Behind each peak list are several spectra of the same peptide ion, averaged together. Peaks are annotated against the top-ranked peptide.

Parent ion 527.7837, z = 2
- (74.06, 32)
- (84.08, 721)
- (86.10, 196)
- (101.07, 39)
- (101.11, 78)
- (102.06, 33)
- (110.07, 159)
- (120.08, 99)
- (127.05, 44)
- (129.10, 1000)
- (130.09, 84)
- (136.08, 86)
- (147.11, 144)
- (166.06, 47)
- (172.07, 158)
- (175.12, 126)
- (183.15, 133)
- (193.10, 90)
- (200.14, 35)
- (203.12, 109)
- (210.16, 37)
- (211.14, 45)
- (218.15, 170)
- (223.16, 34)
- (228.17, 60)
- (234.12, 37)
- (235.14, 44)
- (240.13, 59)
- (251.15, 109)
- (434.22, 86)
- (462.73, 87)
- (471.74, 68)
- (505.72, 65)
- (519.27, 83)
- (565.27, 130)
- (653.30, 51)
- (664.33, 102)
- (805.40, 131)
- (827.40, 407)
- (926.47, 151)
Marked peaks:
147.11	y1
218.15	y2
434.22	y4
565.27	y5
664.33	y6
827.40	y7
926.47	y8
228.17	b2
129.10	y1-H2O
130.09	y1-NH3
200.14	y2-H2O
210.16	b2-H2O
211.14	b2-NH3
101.11	a1
519.27	precursor-NH3^2
84.08	immonium K-NH3
102.06	immonium E
136.08	immonium Y
Suggested sequence: KVYVMSEAK
How sure: 99%
Elemental formula: C47H79N11O14S
Theoretical neutral mass: 1053.5529 Da
Protein match: Multidrug efflux pump subunit AcrB (acrB, P31224)
Organism: Escherichia coli
Order not shown by the fragments: S6-E7

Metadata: The analysed material came from Escherichia coli. The method of fragmentation was HCD.